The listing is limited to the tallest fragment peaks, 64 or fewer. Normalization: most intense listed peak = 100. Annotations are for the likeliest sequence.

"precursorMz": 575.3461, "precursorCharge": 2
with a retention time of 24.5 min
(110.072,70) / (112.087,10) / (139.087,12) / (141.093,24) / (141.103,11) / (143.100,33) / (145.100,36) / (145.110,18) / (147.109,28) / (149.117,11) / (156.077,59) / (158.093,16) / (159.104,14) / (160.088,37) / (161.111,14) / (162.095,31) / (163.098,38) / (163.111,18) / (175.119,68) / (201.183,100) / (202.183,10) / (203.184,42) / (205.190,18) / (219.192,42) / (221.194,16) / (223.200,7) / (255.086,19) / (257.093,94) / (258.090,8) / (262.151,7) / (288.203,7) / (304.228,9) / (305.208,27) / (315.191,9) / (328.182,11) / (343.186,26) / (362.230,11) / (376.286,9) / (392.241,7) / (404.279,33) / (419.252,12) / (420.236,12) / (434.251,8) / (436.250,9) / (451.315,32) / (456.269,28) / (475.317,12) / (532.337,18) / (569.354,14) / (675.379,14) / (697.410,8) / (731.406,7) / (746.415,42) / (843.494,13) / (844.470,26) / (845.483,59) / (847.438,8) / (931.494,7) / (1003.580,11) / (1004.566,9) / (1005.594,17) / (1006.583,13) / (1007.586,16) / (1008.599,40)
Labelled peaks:
R-NH3 immonium	112.087
y1-NH3	158.093
y1	175.119
a1	376.286
b1	404.279
b2	475.317
b3	532.337
y7	675.379
y8	746.415
Top candidate: [+304.2054]-VAGATSIAR
Match probability: 0.50
Runners-up: something unlisted - 0.50
Neutral mass: 1148.678 Da

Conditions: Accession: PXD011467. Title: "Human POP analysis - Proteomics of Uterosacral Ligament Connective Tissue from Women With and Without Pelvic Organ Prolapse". Species: Homo sapiens. The study looks for proteins that differ in uterosacral ligament connective tissue between women with pelvic organ prolapse and control women. Tissue from four prolapse patients and four controls was labelled with iTRAQ, and the labelled samples were pooled and analysed together; candidates were checked by western blot. Recorded for this sample: material: uterosacral ligament connective tissue. Enzyme: trypsin. Spectra from Q Exactive.